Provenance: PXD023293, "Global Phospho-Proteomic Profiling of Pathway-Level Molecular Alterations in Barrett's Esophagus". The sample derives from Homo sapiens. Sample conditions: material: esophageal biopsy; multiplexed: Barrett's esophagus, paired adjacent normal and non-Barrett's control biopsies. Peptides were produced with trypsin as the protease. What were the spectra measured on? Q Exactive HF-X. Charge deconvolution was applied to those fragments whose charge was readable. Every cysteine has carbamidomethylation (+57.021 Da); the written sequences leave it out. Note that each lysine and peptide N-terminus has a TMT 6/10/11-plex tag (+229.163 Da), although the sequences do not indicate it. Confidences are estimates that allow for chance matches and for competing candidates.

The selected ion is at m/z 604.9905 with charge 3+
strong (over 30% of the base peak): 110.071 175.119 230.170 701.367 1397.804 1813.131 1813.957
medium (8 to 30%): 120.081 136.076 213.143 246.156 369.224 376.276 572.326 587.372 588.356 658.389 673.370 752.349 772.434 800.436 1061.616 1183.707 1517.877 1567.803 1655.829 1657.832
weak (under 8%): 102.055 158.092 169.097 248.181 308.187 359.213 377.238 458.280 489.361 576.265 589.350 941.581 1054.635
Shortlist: {"FMEDIEKSEAR": "strong"}
Modifications: only the fixed ones | Calculated mass: 1811.9493 Da | Error: +0.2 ppm | Explained intensity: 25% | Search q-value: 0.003 | Taxon: Homo sapiens | Neutral mass: 1811.950 Da | Order taken from the database: M2-D4, I5-E9
Matched peaks: 102.055 = immonium E, 120.081 = immonium F, 158.092 = y1-17, 175.119 = y1, 230.170 = cleaved tag, 246.156 = y2, 377.238 = b1, 752.349 = b4, 1061.616 = y7, 1567.803 = b9